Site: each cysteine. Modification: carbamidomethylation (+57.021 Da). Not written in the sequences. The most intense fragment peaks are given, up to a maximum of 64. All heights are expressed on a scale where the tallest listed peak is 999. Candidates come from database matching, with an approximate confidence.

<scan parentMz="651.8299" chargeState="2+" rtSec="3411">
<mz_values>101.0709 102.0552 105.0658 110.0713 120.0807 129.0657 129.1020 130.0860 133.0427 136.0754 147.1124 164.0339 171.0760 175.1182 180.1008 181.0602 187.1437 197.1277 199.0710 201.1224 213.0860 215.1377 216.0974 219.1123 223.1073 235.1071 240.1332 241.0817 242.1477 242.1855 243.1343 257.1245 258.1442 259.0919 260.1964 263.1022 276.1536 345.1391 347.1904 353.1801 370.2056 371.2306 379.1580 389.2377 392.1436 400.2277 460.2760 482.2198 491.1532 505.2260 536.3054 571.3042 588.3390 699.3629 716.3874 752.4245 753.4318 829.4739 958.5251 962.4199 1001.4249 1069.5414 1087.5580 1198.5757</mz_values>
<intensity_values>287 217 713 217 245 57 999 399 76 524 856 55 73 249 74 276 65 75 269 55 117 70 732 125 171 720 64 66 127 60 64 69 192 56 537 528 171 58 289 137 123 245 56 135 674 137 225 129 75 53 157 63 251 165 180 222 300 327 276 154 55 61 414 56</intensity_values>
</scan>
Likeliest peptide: SQEELQQLAEK - almost certain
Modifications: none
Calculated mass: 1301.6463 Da
Explained intensity: 45%
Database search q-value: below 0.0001
Ion assignments: y1-H2O (129.1020), y1 (147.1124), b2 (216.0974), y9 (1087.5580), y1-NH3 (130.0860), y7 (829.4739), y3 (347.1904), Q immonium (101.0709), y8 (958.5251), b2-NH3 (199.0710), y5 (588.3390), y4 (460.2760), E immonium (102.0552), y2-H2O (258.1442), y6 (716.3874), y2 (276.1536), y6-NH3 (699.3629), internal LQQ (370.2056), y5-NH3 (571.3042), y9-H2O (1069.5414), b3 (345.1391), y10-NH3 (1198.5757)

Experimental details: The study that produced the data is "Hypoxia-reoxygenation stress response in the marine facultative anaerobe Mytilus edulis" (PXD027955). Sample origin: Mytilus edulis. Sample details: material: digestive gland mitochondria; extract: phosphoprotein enrichment; treatment: hypoxia-reoxygenation (10 min anoxia, 15 min reoxygenation). Digest: trypsin. Acquired on Q Exactive.